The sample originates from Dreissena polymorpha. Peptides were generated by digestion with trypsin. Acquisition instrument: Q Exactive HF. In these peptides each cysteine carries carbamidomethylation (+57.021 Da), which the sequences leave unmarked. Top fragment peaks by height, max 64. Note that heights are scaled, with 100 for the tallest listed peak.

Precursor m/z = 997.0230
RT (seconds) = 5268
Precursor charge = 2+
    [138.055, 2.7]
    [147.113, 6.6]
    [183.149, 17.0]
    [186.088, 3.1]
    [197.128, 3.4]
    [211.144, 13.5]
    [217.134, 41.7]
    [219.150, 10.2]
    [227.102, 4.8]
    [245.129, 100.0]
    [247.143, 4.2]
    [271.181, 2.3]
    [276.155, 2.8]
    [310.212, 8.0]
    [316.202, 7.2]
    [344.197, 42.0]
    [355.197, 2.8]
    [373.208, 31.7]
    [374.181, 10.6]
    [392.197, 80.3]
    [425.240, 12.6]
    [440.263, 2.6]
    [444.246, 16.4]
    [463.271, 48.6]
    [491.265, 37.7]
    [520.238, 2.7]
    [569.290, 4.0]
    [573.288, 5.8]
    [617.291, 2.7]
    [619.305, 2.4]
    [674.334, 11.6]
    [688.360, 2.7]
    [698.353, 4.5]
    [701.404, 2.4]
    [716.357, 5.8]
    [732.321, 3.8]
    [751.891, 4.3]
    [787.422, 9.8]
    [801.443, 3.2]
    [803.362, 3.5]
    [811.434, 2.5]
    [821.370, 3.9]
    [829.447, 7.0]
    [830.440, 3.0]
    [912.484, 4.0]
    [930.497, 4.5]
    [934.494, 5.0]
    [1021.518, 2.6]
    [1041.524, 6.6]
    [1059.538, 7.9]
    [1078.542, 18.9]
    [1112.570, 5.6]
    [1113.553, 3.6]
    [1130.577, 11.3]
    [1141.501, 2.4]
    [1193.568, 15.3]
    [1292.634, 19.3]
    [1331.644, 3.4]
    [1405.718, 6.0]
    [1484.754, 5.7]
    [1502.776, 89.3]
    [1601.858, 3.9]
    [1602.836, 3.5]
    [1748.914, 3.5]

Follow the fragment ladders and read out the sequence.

The precursor at m/z 997.0230, charge 2+, has a neutral mass of 1992.031 Da.

From a start of water plus a proton (19.018), the y ions read from the C-terminal end:
y1 147.113: +128.095 = K
y2 276.155: +129.042 = E
y3 373.208: +97.053 = P
y4 444.246: +71.038 = A
y5 573.288: +129.042 = E
y6 674.334: +101.046 = T
y7 787.422: +113.088 = L/I
y8 934.494: +147.072 = F
y9 1021.518: +87.024 = S
y10 1078.542: +57.024 = G
y11 1193.568: +115.026 = D
y12 1292.634: +99.066 = V
y13 1405.718: +113.084 = L/I
y14 1502.776: +97.058 = P
y15 1601.858: +99.082 = V
y16 1748.914: +147.056 = F
Subtract the last y ion from the whole peptide (MH+): 244.12 = maybe F + P, or L/I + M; order not shown

Reading the b ions from the N-terminus, with a proton (1.007) as the start:
b2 245.129: +244.122 = maybe F + P, or L/I + M; order not shown
b3 392.197: +147.068 = F
b4 491.265: +99.068 = V
b6 701.404: +210.139 = maybe L/I + P; order not shown

Combined: {244.122}FVPLVDGSFLTEAPEK. These steps give only the mass of each gap. L is written for L/I.

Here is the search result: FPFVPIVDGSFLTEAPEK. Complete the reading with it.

FP accounts for the 244.122 gap (calc. 244.121).
Its calculated mass is 1992.024 Da, and the precursor gives 1992.031.

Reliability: secure
Peak identities: 147.113 [y1], 183.149 [int. PI-CO], 197.128 [int. VP], 211.144 [int. PI], 217.134 [a2], 219.150 [int. FV-CO], 227.102 [int. PE], 245.129 [b2], 247.143 [int. FV], 276.155 [y2], 310.212 [int. VPI], 344.197 [int. PFV], 355.197 [y3-H2O], 373.208 [y3], 392.197 [b3], 425.240 [int. PIVD], 444.246 [y4], 463.271 [a4], 491.265 [b4], 569.290 [int. PIVDGS], 573.288 [y5], 674.334 [y6], 701.404 [b6], 751.891 [y14²⁺], 787.422 [y7], 934.494 [y8], 1021.518 [y9], 1078.542 [y10], 1193.568 [y11], 1292.634 [y12], 1405.718 [y13], 1484.754 [y14-H2O], 1502.776 [y14], 1601.858 [y15], 1602.836 [b15-H2O], 1748.914 [y16]